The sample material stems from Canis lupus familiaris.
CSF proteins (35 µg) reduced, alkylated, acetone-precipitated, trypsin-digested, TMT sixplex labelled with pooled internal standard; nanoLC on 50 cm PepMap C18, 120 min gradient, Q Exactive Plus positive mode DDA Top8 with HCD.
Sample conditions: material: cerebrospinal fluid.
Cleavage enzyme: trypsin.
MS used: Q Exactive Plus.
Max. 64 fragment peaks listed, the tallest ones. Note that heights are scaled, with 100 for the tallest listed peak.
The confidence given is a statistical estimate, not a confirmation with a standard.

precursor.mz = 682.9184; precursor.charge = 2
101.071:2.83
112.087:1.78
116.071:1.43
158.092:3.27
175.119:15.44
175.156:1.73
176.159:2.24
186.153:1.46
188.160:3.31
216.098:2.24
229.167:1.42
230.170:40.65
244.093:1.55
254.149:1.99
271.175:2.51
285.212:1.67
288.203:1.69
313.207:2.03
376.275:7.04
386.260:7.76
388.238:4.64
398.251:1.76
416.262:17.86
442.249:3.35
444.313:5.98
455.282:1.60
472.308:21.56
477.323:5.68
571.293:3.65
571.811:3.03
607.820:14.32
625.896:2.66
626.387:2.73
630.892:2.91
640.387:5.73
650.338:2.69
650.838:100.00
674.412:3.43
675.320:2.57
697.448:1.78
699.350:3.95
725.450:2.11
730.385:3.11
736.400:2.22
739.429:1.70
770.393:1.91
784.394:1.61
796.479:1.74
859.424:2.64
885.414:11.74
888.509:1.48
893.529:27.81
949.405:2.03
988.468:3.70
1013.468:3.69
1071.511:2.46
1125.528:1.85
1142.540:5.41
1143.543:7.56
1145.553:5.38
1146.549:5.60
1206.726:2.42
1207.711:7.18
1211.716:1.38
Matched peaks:
376.275: y1
477.323: y2
640.387: y3
796.479: y5
893.529: y6
625.896: y7^2
472.308: b2
626.387: b4
725.450: b5
888.509: b6
455.282: b2-NH3
444.313: a2
674.412: parent-NH3^2
254.149: PGV internal
230.170: tag ion
Peptide: NK[TMT6plex]PGVYTK[TMT6plex]
Reliability: 0.99
Modifications: a TMT 6/10/11-plex tag on K2 and a TMT 6/10/11-plex tag on K8
Elemental formula: C57[13C]8H107N13[15N]2O16
Calculated mass: 1363.8229 Da
Mass error: -0.5 ppm
Bonds covered: 7 of 7
Observed mass: 1363.822 Da